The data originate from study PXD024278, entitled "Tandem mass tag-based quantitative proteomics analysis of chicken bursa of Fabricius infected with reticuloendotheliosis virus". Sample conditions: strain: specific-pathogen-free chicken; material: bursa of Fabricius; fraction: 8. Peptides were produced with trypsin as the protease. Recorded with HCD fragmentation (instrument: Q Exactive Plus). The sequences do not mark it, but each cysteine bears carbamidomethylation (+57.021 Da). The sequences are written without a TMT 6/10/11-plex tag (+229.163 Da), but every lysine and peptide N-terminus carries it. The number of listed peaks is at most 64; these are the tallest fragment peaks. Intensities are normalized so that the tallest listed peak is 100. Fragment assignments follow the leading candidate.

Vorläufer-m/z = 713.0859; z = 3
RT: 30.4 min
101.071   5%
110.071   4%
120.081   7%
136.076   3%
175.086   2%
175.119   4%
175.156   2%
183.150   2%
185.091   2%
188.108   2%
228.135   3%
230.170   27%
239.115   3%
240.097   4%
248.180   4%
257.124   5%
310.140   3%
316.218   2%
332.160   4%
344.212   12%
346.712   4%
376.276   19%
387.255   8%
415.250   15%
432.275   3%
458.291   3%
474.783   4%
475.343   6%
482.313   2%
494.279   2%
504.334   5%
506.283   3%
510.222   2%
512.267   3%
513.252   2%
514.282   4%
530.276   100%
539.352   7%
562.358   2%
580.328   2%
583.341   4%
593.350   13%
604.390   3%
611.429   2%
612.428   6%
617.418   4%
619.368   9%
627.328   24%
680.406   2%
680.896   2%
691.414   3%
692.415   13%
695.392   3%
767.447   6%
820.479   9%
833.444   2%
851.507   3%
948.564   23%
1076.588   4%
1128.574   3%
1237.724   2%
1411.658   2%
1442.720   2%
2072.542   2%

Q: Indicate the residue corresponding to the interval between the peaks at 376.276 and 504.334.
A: The gap amounts to 128.058; the matching residue is glutamine (Q) at residue mass 128.059.

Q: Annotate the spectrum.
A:
y1 +K	376.276
y2 +Q	504.334
y3 +L	617.418
y5 +SF	851.507
y6 +P	948.564
y6(2+)	474.783
b2 +YT	494.279
b3 +V	593.350
b4 +V	692.415
b5 +Q	820.479
b7 +QQ	1076.588
int(PSF)	332.160
Q immonium	101.071
F immonium	120.081
Y immonium	136.076
whole tag	230.170

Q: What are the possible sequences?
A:
- YTVVQQQIPSFLQK - high, 99%

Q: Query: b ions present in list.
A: b2, b3, b4, b5 and b7.

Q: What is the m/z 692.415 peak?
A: For m/z 692.415, the assignment is b4: the first 4 residues (YTVV), charge 1+.

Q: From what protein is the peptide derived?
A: Gamma-tubulin complex component (TUBGCP2, A0A8V0ZR76), residues 484 to 497 (other genes whose proteins hold it: 1).

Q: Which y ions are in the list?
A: y1, y2, y3, y5 and y6.